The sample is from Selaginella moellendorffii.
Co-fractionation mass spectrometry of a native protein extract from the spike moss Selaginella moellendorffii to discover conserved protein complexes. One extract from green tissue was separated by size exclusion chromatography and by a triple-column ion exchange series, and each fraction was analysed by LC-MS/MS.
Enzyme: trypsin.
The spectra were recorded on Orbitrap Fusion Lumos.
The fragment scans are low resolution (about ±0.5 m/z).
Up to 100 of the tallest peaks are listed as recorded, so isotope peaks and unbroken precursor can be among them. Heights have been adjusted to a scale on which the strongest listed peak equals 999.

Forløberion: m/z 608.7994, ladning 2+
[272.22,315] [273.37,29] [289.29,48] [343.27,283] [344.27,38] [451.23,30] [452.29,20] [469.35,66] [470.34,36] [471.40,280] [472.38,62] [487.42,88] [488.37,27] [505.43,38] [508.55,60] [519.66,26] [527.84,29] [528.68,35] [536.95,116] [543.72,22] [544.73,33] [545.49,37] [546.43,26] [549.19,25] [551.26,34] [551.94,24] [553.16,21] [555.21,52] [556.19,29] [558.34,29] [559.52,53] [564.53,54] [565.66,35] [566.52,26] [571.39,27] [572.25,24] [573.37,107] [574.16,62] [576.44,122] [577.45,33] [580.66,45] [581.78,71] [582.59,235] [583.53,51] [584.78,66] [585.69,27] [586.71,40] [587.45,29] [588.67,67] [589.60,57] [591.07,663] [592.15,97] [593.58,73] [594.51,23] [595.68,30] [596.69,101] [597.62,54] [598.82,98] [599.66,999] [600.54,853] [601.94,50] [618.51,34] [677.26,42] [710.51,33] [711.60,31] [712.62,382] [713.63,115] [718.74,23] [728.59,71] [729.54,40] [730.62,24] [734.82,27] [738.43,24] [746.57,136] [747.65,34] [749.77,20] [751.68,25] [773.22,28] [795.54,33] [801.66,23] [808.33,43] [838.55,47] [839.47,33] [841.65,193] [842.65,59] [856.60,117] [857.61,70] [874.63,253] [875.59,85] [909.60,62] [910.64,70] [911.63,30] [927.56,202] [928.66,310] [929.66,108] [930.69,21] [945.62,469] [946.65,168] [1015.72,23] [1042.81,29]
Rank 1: GSGSSELQQAPR 99%
Theoretical neutral mass: 1215.5844 Da
Precursor error: -0.1 ppm
Share of listed intensity explained: 45%
Bond coverage: 10 of 11
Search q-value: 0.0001
Interpreted peaks: y2 272.22 | b4 289.29 | y3 343.27 | y4 471.40 | y4 isotope 472.38 | b6-H2O 487.42 | b6-H2O isotope 488.37 | b6 505.43 | y10++ 536.95 | y5-NH3 582.59 | y5-NH3 isotope 583.53 | b7 618.51 | y6 712.62 | y6 isotope 713.63 | b8-H2O 728.59 | b8 746.57 | b8 isotope 747.65 | y7 841.65 | y7 isotope 842.65 | b9-H2O 856.60 | b9 874.63 | b9 isotope 875.59 | y8-H2O 910.64 | b10-H2O 927.56 | y8 928.66 | y8 isotope 929.66 | b10 945.62 | b10 isotope 946.65 | y9 1015.72 | b11 1042.81